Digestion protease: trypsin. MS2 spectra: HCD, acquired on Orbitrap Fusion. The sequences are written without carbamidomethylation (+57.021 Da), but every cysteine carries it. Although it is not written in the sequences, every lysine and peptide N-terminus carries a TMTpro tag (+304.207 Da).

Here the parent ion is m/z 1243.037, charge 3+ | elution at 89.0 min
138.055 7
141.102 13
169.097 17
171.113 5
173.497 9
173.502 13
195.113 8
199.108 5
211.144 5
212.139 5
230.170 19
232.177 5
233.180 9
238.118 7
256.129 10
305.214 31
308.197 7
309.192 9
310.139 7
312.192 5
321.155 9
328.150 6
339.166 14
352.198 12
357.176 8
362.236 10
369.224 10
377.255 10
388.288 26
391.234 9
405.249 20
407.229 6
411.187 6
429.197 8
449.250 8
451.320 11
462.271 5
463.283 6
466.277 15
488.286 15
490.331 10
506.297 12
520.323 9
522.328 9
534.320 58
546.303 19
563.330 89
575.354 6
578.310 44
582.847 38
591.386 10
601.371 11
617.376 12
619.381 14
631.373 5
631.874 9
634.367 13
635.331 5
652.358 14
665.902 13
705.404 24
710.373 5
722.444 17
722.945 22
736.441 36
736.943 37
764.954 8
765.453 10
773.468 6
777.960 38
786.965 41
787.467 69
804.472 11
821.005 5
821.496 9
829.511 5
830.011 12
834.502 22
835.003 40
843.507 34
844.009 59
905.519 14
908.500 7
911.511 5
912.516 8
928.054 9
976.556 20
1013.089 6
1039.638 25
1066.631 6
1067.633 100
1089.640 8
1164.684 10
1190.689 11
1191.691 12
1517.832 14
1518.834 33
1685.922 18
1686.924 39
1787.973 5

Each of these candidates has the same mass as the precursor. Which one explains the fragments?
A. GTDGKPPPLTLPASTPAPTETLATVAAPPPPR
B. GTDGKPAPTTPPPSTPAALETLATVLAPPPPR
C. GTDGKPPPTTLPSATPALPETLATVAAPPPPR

Option A.

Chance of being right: 0.99
Fragment annotation: 141.102 is internal PA-28 | 169.097 is internal PA | 171.113 is internal VA | 195.113 is internal PP | 199.108 is internal TP | 211.144 is internal PL | 238.118 is internal PAS-18 | 256.129 is internal PAS | 305.214 is whole tag | 308.197 is internal PPL | 310.139 is internal PTE-18 | 312.192 is internal PLT | 328.150 is internal PTE | 352.198 is y3-17 | 357.176 is internal PAST | 362.236 is b1 | 369.224 is y3 | 405.249 is internal PPPL | 429.197 is internal PTET | 449.250 is y4-17 | 463.283 is b2 | 466.277 is y4 | 490.331 is internal GK | 506.297 is internal PPPLT | 522.328 is internal PPLTL | 534.320 is b5^2 | 546.303 is y5-17 | 563.330 is y5 | 578.310 is b3 | 582.847 is b6^2 | 619.381 is internal PPPLTL | 631.373 is b7^2 | 634.367 is y6 | 635.331 is b4 | 705.404 is y7 | 736.441 is b9^2 | 736.943 is b9^2 isotope | 777.960 is b10-18^2 | 786.965 is b10^2 | 787.467 is b10^2 isotope | 804.472 is y8 | 834.502 is b11-18^2 | 835.003 is b11-18^2 isotope | 843.507 is b11^2 | 844.009 is b11^2 isotope | 905.519 is y9 | 976.556 is y10 | 1039.638 is a5 | 1067.633 is b5 | 1089.640 is y11 | 1164.684 is b6 | 1190.689 is y12 | 1191.691 is y12 isotope | 1517.832 is y15 | 1685.922 is y17